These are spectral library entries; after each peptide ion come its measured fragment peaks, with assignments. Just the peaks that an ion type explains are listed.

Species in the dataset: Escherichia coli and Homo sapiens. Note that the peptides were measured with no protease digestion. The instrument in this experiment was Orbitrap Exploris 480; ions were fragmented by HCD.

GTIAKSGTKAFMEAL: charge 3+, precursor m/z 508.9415
120.081;806 [imm. F]
131.082;96 [a2]
132.102;999 [y1]
159.077;128 [b2]
185.128;68 [y2-H2O]
203.139;241 [y2]
254.150;242 [b3-H2O]
272.161;101 [b3]
343.199;100 [b4]
458.264;54 [b10^2+]
558.322;71 [b6]
583.309;70 [y11-NH3^2+]
597.319;57 [b12^2+]
618.331;55 [y12-H2O^2+]
698.386;72 [b8-H2O]
716.402;82 [b8]
915.529;62 [b10]
Estimated confidence: near certain